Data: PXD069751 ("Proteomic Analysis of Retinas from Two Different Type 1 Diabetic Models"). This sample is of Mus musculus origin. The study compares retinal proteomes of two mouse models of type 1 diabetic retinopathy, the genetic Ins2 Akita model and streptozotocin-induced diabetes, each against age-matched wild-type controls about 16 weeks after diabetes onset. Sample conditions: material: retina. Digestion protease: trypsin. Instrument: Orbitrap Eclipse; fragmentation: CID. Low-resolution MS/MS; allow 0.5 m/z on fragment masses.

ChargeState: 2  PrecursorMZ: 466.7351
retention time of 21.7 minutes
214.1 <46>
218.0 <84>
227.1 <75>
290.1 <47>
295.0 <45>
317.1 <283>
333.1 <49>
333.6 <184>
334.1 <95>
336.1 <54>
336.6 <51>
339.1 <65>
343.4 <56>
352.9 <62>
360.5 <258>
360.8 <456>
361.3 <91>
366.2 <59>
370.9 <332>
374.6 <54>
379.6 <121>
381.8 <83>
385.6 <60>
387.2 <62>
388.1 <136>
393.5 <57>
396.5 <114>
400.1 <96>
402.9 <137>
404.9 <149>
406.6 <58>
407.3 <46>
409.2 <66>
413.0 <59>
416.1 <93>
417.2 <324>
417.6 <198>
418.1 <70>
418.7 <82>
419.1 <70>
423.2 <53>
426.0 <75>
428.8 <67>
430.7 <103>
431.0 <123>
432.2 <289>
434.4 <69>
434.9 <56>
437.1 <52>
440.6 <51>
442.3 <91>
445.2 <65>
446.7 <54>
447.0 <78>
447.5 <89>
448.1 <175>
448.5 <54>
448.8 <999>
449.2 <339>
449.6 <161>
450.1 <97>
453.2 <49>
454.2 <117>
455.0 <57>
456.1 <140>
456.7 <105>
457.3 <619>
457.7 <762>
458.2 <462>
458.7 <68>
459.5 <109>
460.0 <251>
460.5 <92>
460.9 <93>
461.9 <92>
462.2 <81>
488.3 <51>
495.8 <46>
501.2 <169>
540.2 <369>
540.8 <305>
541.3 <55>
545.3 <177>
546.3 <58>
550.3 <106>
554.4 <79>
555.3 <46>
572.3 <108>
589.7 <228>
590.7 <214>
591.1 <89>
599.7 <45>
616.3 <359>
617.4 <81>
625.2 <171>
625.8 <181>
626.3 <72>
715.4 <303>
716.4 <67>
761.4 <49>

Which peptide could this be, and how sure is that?
NCVAIAADR 0.99

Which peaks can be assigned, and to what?
290.1 (y2); 432.2 (y4); 545.3 (y5); 616.3 (y6); 715.4 (y7); 218.0 (b2); 317.1 (b3); 388.1 (b4); 501.2 (b5); 572.3 (b6); 625.2 (b7-18); 457.7 (p-18(2+)); 546.3 (y5 isotope); 617.4 (y6 isotope); 716.4 (y7 isotope)

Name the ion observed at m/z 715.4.
m/z 715.4 is due to y7, that is, the last 7 residues (VAIAADR), charge 1+.

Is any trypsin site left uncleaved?
Zero missed sites.